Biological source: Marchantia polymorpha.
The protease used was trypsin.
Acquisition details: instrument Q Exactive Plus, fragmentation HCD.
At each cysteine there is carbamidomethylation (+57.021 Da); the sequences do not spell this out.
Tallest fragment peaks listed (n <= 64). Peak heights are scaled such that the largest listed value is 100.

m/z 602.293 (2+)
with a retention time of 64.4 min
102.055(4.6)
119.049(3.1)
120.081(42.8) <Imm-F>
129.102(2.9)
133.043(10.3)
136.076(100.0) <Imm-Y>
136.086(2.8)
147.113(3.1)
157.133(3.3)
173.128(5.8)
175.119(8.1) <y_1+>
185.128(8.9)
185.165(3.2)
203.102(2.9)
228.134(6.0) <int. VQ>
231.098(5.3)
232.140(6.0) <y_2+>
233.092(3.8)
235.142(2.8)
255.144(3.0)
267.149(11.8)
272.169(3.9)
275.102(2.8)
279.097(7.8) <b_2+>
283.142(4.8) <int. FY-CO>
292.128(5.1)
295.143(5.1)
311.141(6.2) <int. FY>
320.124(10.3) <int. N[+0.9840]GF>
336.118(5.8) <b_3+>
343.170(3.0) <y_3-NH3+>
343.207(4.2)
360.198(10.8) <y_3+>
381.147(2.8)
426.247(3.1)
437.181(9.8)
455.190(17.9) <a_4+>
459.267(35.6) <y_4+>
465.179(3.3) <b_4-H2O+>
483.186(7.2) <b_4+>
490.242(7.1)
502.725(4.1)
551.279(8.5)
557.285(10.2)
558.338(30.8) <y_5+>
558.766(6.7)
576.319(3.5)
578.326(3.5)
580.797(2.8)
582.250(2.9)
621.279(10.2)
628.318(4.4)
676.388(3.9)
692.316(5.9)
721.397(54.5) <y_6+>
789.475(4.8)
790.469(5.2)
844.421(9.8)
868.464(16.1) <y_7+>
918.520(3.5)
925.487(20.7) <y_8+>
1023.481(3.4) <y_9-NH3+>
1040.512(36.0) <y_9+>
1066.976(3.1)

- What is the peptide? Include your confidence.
  1. YN[+0.9840]GFYVVQGR | 0.99

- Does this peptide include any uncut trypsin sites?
  None.

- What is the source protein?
  Dirigent protein (AXG93_1976s1210, A0A176VGK4), residues 119 to 128; the same sequence is also encoded elsewhere (other genes: 1).

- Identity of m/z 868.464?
  The peak at m/z 868.464 is the ion y_7+, which here means the last 7 residues (FYVVQGR), charge 1+.

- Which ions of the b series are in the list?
  b2, b3 and b4.